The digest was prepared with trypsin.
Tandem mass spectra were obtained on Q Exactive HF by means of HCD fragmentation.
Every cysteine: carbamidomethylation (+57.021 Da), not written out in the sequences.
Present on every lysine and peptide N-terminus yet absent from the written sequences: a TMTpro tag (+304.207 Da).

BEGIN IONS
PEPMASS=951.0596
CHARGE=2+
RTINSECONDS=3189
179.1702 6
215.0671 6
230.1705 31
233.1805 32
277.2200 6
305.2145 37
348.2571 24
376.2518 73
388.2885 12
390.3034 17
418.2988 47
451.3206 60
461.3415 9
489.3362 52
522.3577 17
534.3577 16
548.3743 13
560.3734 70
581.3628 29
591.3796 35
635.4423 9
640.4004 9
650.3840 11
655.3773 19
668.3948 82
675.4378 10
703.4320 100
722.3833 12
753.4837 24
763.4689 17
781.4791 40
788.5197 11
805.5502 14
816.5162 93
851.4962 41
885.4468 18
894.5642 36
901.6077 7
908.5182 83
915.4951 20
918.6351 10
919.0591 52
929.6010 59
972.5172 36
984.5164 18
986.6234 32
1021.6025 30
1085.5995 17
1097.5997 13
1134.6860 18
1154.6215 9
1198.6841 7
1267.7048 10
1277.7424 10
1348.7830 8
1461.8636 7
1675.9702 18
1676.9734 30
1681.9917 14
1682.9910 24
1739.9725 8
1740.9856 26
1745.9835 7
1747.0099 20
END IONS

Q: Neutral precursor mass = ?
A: That works out to 1900.105 Da: (m/z − 1.00728) × 2.

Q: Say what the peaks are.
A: 305.2145 tag ion | 348.2571 a1+ | 376.2518 b1+ | 451.3206 y1+ | 461.3415 a2+ | 489.3362 b2+ | 534.3577 y2-CH4SO+ | 560.3734 b3+ | 591.3796 y3-CH4SO+ | 655.3773 y3+ | 675.4378 a4+ | 703.4320 b4+ | 788.5197 a5+ | 816.5162 b5+ | 851.4962 y5-CH4SO+ | 901.6077 a6+ | 908.5182 y6-CH4SO+ | 915.4951 y5+ | 919.0591 prec-CH4SO++ | 929.6010 b6+ | 972.5172 y6+ | 986.6234 b7+ | 1021.6025 y7-CH4SO+ | 1085.5995 y7+ | 1134.6860 y8-CH4SO+ | 1198.6841 y8+ | 1277.7424 y9-CH4SO+ | 1348.7830 y10-CH4SO+ | 1461.8636 y11-CH4SO+

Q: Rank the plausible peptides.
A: ALAE(me)LLGPYGM(ox)K
Probability: 90%

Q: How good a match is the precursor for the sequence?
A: Error in ppm: +3.0 (calculated m/z 951.0567).

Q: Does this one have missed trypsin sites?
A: There are none.